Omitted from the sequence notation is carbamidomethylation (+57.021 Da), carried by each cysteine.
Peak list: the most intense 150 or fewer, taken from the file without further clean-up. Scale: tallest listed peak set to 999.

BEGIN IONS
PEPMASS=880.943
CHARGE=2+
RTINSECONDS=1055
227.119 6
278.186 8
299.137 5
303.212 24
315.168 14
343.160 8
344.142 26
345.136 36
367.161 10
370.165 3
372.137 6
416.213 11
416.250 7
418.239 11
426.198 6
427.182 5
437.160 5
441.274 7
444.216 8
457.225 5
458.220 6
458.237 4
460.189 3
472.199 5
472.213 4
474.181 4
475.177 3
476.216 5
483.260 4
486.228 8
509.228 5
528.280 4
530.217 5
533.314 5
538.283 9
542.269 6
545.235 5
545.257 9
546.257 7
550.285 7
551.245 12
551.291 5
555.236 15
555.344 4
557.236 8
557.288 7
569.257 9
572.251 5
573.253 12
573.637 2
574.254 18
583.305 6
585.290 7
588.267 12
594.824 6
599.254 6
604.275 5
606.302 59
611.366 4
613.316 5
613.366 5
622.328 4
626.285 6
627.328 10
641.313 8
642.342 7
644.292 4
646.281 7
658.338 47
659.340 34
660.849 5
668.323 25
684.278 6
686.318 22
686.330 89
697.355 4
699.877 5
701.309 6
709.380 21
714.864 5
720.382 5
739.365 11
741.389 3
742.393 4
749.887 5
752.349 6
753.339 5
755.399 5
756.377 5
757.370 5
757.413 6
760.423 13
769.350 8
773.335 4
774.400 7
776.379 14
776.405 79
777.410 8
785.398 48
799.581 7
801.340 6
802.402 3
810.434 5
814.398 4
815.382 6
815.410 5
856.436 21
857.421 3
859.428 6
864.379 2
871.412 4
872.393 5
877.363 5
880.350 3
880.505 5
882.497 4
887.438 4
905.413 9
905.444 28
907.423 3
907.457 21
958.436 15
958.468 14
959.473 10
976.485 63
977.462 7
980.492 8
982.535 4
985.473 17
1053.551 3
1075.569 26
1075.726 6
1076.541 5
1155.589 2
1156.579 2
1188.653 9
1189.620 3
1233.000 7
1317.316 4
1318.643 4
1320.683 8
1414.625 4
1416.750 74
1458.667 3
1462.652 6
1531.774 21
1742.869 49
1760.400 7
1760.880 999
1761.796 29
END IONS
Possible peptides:
1. TGADVELVAEGIGMDKR (0.99)
Modifications: none | Calculated monoisotopic mass: 1759.8774 Da | Share of listed intensity explained: 70% | Precursor neutral mass: 1759.871 Da
Ions assigned: y2 = 303.212, internal GADV = 343.160, internal DVE = 344.142, b4 = 345.136, y3 = 418.239, b5-H2O = 426.198, y8-H2O(2+) = 444.216, internal DVEL = 457.225, y10(2+) = 538.283, a6 = 545.257, a6+i = 546.257, b6-H2O = 555.236, b6 = 573.253, y11(2+) = 594.824, y5 = 606.302, a7 = 658.338, a7+i = 659.340, b7-H2O = 668.323, b7 = 686.330, y13-H2O(2+) = 699.877, y14-H2O(2+) = 757.370, y7 = 776.405, y7+i = 777.410, b8 = 785.398, b9 = 856.436, y8-H2O = 887.438, y8 = 905.444, y9-H2O = 958.468, y9-H2O+i = 959.473, y9 = 976.485, b10 = 985.473, y10 = 1075.569, b12 = 1155.589, y11 = 1188.653, y13 = 1416.750, b15 = 1458.667, y14 = 1531.774, p = 1760.880

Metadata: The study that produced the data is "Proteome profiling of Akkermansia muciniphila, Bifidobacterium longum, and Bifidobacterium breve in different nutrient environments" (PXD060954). Sampled organism(s): Akkermansia muciniphila ATCC BAA-835. Recorded for this sample: strain: ATCC BAA-835; treatment: monoculture; medium: BHI base medium; material: cell pellet; time: 24 h. Proteolytic enzyme: trypsin. What were the spectra measured on? timsTOF Pro.